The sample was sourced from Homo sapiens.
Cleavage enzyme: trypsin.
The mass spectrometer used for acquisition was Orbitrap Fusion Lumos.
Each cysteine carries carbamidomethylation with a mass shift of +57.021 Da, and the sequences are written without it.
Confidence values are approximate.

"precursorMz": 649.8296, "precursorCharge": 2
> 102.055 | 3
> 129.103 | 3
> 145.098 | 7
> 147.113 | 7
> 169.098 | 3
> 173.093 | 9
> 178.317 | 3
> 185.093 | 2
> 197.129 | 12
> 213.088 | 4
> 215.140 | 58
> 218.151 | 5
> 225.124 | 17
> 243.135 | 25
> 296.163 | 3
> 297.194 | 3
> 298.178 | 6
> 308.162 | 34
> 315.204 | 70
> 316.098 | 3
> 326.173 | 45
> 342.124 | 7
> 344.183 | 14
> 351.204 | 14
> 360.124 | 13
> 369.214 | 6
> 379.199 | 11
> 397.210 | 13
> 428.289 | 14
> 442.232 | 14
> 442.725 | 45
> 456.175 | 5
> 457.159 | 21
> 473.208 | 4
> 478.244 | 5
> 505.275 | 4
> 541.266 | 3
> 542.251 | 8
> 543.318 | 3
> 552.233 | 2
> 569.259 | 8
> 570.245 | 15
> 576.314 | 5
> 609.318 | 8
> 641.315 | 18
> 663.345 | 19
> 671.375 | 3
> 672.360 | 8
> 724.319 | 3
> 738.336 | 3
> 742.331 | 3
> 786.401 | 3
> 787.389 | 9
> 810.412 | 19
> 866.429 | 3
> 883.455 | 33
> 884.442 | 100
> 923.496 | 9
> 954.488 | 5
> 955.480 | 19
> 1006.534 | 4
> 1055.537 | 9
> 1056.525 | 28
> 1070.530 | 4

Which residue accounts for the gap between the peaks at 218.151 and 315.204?
Taking the difference yields 97.053, in agreement with proline (P), residue mass 97.053.

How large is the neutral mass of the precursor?
The neutral mass is 1297.645 Da, from (m/z − 1.00728) × 2.

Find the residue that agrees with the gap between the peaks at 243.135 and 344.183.
Observed difference: 101.048. Matching residue: threonine (T). Residue mass: 101.048.

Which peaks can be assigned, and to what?
147.113 (y1) | 218.151 (y2) | 315.204 (y3) | 428.289 (y4) | 543.318 (y5) | 672.360 (y6) | 787.389 (y7) | 884.442 (y8) | 442.725 (y8^2) | 955.480 (y9) | 478.244 (y9^2) | 1056.525 (y10) | 243.135 (b2) | 344.183 (b3) | 129.103 (y1-H2O) | 297.194 (y3-H2O) | 298.178 (y3-NH3) | 866.429 (y8-H2O) | 225.124 (b2-H2O) | 326.173 (b3-H2O) | 397.210 (b4-H2O) | 738.336 (b7-H2O) | 102.055 (a1) | 215.140 (a2) | 641.315 (parent-NH3^2) | 145.098 (internal-TA-CO) | 169.098 (internal-AP) | 173.093 (internal-TA) | 185.093 (internal-PD-CO) | 213.088 (internal-PD) | 457.159 (internal-PDEN(deam)) | 570.245 (internal-PDEN(deam)I)

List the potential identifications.
1) ELTAPDEN(deam)IPAK, 99%

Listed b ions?
b2 and b3.

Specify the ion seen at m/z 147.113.
m/z 147.113 is identified as y1, representing the last residue (K), charge 1+.

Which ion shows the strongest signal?
m/z 884.442, ion y8, the last 8 residues (PDENIPAK), charge 1+.

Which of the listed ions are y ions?
y1, y2, y3, y4, y5, y6, y7, y8, y9 and y10.